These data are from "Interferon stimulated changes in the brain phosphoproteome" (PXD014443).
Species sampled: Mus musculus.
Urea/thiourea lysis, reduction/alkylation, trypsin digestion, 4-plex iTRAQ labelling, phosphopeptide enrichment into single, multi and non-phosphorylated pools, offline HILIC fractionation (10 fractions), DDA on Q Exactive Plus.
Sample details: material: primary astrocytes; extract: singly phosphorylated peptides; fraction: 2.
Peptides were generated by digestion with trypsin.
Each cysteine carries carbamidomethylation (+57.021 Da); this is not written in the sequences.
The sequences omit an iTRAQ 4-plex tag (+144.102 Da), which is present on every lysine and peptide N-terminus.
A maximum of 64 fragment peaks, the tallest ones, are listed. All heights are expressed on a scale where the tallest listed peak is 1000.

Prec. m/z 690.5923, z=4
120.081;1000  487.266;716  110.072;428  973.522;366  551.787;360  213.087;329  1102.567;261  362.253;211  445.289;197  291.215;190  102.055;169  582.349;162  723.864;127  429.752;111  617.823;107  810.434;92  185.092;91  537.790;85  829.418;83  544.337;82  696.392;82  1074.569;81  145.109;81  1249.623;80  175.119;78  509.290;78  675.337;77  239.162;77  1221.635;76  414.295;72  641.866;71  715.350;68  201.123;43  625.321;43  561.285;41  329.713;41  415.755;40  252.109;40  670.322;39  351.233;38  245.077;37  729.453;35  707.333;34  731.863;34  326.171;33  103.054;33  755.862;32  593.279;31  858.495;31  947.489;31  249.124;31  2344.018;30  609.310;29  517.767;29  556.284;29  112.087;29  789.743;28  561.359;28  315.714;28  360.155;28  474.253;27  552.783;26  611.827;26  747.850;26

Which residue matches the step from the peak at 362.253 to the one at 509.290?
Taking the difference yields 147.037, in agreement with methionine (M) with oxidation, residue mass 147.035.

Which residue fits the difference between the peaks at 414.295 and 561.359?
It works out to 147.064, which fits phenylalanine (F) (residue mass 147.068).

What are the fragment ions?
y1 +K at 291.215, y2 +A at 362.253, y3 +M(+15.99) at 509.290, y9²⁺ at 593.279, y11²⁺ +DL at 707.333, y12²⁺ +P at 755.862, b2 +LR at 414.295, b3 +F at 561.359, b4²⁺ +P at 329.713, b5 +A at 729.453, b6 +E at 858.495, b6²⁺ at 429.752, b7 +D at 973.522, b7²⁺ at 487.266, b8 +E at 1102.567, b8²⁺ at 551.787, b9²⁺ +F at 625.321, y3-CH4SO at 445.289, y4-CH4SO at 582.349, y5-CH4SO at 696.392, y6-CH4SO at 810.434, y7-CH4SO at 947.489, y9-CH4SO²⁺ at 561.285, y11-CH4SO²⁺ at 675.337, y12-CH4SO²⁺ at 723.864, b3-NH3 at 544.337, a8 at 1074.569, internal-PD-CO at 185.092, internal-LS at 201.123, internal-PD at 213.087, internal-ED at 245.077, internal-HN at 252.109, internal-PDL at 326.171, internal-FPD at 360.155, immonium E at 102.055, immonium H at 110.072, immonium R-NH3 at 112.087, immonium F at 120.081, intact tag at 145.109

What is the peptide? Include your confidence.
LRFPAEDEFPDLSSHNNHM(+15.99)AK
Conf.: confident, 99%
Next best: nothing close